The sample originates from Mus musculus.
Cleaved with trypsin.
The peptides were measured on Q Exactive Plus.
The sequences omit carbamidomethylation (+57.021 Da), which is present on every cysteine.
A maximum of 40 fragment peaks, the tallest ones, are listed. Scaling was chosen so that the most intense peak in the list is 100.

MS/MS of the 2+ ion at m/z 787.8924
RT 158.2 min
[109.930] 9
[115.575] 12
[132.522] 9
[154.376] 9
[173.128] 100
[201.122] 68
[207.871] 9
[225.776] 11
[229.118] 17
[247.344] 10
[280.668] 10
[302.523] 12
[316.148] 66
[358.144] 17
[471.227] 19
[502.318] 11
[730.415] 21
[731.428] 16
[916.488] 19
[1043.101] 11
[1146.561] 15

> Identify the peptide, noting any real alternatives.
#1 SLDLDDWPMELIK - confident

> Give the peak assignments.
173.128 a2, 201.122 b2, 229.118 int LD, 316.148 b3, 358.144 int PME, 471.227 int PMEL, 502.318 y4, 730.415 y6, 916.488 y7, 1146.561 y9

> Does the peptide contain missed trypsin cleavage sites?
The peptide contains none.

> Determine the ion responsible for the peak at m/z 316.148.
The peak at m/z 316.148 is assigned to b3, which represents the first 3 residues (SLD), charge 1+.

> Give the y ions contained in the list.
y4, y6, y7 and y9.